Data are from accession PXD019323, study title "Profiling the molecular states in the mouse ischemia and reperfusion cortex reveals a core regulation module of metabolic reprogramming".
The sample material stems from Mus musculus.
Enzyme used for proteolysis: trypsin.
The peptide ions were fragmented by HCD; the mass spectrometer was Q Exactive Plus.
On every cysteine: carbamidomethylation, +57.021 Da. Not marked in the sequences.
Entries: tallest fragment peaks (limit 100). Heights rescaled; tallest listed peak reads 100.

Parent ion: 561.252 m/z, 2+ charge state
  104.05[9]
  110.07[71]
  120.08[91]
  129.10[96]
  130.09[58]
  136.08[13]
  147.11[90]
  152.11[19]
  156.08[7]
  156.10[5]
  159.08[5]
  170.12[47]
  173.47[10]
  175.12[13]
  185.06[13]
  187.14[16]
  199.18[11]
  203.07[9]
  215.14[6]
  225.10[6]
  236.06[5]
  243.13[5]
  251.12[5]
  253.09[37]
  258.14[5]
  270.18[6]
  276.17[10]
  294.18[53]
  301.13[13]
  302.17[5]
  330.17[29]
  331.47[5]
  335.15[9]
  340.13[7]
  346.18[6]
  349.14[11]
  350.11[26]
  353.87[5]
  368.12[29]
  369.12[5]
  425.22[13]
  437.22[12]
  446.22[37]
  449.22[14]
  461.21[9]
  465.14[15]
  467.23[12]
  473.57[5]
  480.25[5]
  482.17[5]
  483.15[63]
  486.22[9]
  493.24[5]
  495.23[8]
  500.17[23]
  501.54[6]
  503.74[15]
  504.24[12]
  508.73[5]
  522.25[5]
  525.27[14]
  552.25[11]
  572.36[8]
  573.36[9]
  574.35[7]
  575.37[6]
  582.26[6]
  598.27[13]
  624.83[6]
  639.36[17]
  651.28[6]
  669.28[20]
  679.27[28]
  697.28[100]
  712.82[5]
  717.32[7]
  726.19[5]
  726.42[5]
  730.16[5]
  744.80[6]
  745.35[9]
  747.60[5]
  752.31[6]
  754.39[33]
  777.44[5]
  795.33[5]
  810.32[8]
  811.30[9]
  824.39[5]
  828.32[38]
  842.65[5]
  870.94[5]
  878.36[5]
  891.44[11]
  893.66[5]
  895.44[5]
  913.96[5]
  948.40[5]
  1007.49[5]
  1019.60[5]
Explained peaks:
- y1 +K, 147.11
- y2 +F, 294.18
- y3 +M, 425.22
- y4 +K(hib), 639.36
- y5 +D, 754.39
- y6 +H, 891.44
- y6(2+), 446.22
- y7(2+) +D, 503.74
- b3 +DDH, 368.12
- b4 +D, 483.15
- b5 +K(hib), 697.28
- b5(2+), 349.14
- b6 +M, 828.32
- y1-18, 129.10
- y1-17, 130.09
- y2-18, 276.17
- y6-18(2+), 437.22
- y7-17(2+), 495.23
- b3-18, 350.11
- b4-18, 465.14
- b5-18, 679.27
- b6-17, 811.30
- a2, 203.07
- a3, 340.13
- a5, 669.28
- precursor-18(2+), 552.25
- int DH-28, 225.10
- int DH, 253.09
- int DK(hib)-28, 302.17
- int DK(hib), 330.17
- int K(hib)M, 346.18
- int DK(hib)M, 461.21
- int HDK(hib), 467.23
- int DHDK(hib), 582.26
- int HDK(hib)M, 598.27
- immonium M, 104.05
- immonium H, 110.07
- immonium F, 120.08
Candidate: DDHDK(hib)MFK, high, 90%
PTMs: hydroxyisobutyrylation on K5
Theoretical neutral mass: 1120.4859 Da
Explained intensity: 69%
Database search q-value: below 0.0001
Protein: Proteasome subunit beta type-2 (Psmb2, Q9R1P3)
Taxon: Mus musculus
Neutral mass: 1120.489 Da
Stretches of unproven order: none